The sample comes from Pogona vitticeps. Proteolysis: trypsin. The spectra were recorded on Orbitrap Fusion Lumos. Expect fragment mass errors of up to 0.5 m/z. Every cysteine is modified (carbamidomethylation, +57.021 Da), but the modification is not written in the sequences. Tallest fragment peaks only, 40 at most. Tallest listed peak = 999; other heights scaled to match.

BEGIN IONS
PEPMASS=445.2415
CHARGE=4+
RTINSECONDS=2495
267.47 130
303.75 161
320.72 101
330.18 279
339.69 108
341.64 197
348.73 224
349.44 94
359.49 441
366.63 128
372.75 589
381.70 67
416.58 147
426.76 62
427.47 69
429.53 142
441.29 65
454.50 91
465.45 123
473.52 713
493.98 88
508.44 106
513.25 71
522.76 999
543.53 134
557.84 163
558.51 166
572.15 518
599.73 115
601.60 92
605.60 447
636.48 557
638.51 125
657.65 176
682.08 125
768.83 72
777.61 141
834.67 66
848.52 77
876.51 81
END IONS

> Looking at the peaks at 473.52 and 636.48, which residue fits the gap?
Here the gap is 162.96, a match for tyrosine (Y) with its residue mass of 163.06.

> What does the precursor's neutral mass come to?
The m/z less the proton mass (1.00728), all multiplied by 4, is 1776.937 Da.

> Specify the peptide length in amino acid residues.
Length: 15 residues.

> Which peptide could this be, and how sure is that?
HEVVLDRHGVYGLQR (99%)

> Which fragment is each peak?
y3 (416.58); y4 (473.52); y5 (636.48); y9^2 (543.53); y11^2 (657.65); b2 (267.47); b8^2 (493.98); b9^2 (522.76); b10^2 (572.15); b12^2 (682.08); b4 or y8^2 (465.45)

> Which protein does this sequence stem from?
RING-type E3 ubiquitin transferase (TRIM55, A0A6J0VAK8), residues 83 to 97; the same sequence is also encoded elsewhere (other genes: 1).

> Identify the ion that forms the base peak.
The ion b9^2 accounts for m/z 522.76: the first 9 residues (HEVVLDRHG), charge 2+.